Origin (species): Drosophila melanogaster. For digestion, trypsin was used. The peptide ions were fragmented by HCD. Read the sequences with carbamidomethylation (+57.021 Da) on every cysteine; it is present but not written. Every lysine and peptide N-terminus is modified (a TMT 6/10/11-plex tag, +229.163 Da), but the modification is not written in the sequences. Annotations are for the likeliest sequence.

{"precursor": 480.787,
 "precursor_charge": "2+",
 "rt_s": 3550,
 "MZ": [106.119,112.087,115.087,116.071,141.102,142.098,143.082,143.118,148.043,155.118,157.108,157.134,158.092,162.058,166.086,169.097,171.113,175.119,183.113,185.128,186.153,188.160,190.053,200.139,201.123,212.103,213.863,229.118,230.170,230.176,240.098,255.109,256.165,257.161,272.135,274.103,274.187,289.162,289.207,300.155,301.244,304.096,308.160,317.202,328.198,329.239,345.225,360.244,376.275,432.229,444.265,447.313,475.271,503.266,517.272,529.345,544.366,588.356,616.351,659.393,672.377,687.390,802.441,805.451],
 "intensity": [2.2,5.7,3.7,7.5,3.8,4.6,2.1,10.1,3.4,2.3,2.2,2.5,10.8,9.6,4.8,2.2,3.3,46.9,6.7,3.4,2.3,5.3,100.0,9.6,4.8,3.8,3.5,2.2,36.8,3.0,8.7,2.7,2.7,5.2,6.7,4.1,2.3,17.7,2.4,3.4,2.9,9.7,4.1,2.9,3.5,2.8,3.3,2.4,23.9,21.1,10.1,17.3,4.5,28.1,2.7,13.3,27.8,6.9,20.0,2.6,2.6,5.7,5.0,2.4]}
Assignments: 175.119 = y1 +R, 274.187 = y2 +V, 345.225 = y3 +A, 529.345 = y5 +AL, 317.202 = b1 +S, 432.229 = b2 +D, 503.266 = b3 +A, 616.351 = b4 +L, 687.390 = b5 +A, 157.108 = y1-H2O, 158.092 = y1-NH3, 257.161 = y2-NH3, 328.198 = y3-NH3, 289.207 = a1, 475.271 = a3, 588.356 = a4, 659.393 = a5, 256.165 = internal ALA, 300.155 = internal DAL, 112.087 = immonium R-NH3, 230.170 = intact tag
Call: SDALAVR
Reliability: very high, 99%
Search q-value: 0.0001
Protein match: Puff-specific protein Bx42 (Bx42, P39736)
Order not fixed by the main ion series: none